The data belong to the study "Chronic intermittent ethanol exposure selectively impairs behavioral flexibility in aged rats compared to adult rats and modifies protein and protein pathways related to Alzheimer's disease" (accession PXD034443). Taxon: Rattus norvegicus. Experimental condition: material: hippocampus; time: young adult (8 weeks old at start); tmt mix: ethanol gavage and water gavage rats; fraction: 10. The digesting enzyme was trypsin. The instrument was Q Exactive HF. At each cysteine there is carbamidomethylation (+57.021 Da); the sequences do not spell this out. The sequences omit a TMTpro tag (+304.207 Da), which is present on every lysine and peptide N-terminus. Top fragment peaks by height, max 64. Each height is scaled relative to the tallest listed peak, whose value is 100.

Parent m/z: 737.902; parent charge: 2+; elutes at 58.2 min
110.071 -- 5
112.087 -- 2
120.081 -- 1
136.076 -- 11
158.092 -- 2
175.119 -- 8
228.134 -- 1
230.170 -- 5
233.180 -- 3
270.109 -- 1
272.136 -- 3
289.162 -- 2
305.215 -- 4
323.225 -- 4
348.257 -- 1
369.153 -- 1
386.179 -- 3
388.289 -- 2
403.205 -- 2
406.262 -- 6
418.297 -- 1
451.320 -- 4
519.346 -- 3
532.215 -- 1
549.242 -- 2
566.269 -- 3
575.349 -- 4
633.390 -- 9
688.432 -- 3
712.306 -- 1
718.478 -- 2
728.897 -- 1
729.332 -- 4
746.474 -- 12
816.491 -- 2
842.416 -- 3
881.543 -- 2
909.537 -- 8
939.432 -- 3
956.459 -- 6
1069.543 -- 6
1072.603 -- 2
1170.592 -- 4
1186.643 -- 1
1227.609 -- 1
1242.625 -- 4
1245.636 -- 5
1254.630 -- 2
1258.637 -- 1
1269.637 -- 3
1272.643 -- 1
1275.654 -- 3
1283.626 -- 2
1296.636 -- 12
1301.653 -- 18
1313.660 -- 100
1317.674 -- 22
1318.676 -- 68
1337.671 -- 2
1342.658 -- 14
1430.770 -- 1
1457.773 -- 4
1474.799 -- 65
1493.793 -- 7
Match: TINLYYNNR
Match probability: 0.99
Modifications: only the fixed ones
Formula: C60[13C]7H104N16[15N]2O19
Theoretical neutral mass: 1473.7901 Da
Intensity explained: 35%
Cleavages seen: 8 of 8
Source protein: E3 ubiquitin-protein ligase UBR4 (Ubr4, Q2TL32)
Location: 3600-3608
Species: Rattus norvegicus
Observed mass: 1473.789 Da
Residues whose order the peaks leave open: none
Fragment assignments: y1 = 175.119, y2 = 289.162, y3 = 403.205, y4 = 566.269, y5 = 729.332, y6 = 842.416, y7 = 956.459, y8 = 1069.543, b1 = 406.262, b2 = 519.346, b3 = 633.390, b4 = 746.474, b5 = 909.537, b6 = 1072.603, b7 = 1186.643, y1-NH3 = 158.092, y2-NH3 = 272.136, y3-NH3 = 386.179, y4-NH3 = 549.242, y5-NH3 = 712.306, y7-NH3 = 939.432, a4 = 718.478, a5 = 881.543, prec-H2O²⁺ = 728.897, prec = 1474.799, immonium R-NH3 = 112.087, immonium Y = 136.076, intact tag = 305.215